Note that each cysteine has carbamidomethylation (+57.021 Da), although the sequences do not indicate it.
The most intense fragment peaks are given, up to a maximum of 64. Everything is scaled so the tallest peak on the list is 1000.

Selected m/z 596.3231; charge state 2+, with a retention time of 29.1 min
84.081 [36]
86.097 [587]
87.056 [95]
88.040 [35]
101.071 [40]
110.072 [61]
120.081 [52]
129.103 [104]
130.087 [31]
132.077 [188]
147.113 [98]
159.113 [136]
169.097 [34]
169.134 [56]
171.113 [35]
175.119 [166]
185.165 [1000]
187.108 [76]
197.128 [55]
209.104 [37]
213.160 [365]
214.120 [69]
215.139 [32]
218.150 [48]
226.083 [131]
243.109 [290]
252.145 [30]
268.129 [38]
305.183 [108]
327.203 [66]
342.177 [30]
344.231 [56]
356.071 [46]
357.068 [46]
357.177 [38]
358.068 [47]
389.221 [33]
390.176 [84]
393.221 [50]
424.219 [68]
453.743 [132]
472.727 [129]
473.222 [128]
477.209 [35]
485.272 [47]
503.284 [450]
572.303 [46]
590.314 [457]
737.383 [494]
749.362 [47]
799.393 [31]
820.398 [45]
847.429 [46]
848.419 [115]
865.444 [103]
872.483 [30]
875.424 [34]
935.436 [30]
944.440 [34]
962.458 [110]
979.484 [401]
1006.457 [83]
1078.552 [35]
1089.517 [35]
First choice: LVNQFSPTSAK
Reliability: near certain, 99%
Modifications: none
Chemical formula: C53H86N14O17
Monoisotopic mass: 1190.6295 Da
Precursor error: +1.8 ppm
Intensity explained: 72%
Cleavages seen: 9 of 10
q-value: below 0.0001
Source protein: methylmalonyl-CoA mutase (mutB, Q0RFZ8)
Position in protein: 307-317
Species: Frankia alni
Neutral mass: 1190.632 Da
Peak annotations:
imm K-17 84.081
imm L/I 86.097
imm N 87.056
imm Q 101.071
imm F 120.081
y1-18 129.103
y1-17 130.087
y1 147.113
a2 185.165
b2 213.160
VN internal 214.120
y2 218.150
NQ internal 243.109
y5(2+) 252.145
y3 305.183
b3 327.203
VNQ internal 342.177
PTSA internal 357.177
NQF internal 390.176
y8-18(2+) 424.219
NQFS internal 477.209
y5-18 485.272
y5 503.284
y6-18 572.303
y6 590.314
y7 737.383
y8-18 847.429
y8-17 848.419
y8 865.444
y9-17 962.458
y9 979.484
y10 1078.552

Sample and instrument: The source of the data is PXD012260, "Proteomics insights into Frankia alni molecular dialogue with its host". Sample origin: Frankia alni ACN14a. Proteomic profiling of the nitrogen-fixing actinobacterium Frankia alni ACN14a to define proteins involved in its molecular dialogue with its actinorhizal plant host. Recorded for this sample: strain: ACN14a. Cleavage enzyme: trypsin. Measured on Q Exactive.